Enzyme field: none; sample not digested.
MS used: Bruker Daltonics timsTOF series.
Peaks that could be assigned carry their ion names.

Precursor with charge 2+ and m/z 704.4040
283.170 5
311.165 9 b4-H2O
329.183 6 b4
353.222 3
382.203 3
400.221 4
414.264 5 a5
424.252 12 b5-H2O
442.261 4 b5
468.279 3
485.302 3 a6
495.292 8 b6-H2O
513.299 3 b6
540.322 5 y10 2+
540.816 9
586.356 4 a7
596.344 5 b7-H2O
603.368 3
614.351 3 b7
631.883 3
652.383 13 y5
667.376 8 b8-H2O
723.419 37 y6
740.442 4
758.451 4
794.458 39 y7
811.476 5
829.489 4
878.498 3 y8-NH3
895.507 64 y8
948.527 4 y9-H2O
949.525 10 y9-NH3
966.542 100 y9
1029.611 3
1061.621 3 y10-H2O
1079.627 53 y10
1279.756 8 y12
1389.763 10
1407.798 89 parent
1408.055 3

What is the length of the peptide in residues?
Number of residues: 14.

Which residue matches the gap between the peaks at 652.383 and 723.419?
Between the peaks lies a gap of 71.036, matching alanine (A), for which the residue mass is 71.037.

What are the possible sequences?
GASILATAANLLRH
Confidence: 99%

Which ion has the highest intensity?
The signal at m/z 966.542 is annotated y9: the last 9 residues (ATAANLLRH), charge 1+.

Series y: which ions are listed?
y5, y6, y7, y8, y9, y10 and y12.

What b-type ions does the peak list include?
b4, b5, b6 and b7.

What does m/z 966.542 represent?
m/z 966.542: y9, the last 9 residues (ATAANLLRH), charge 1+.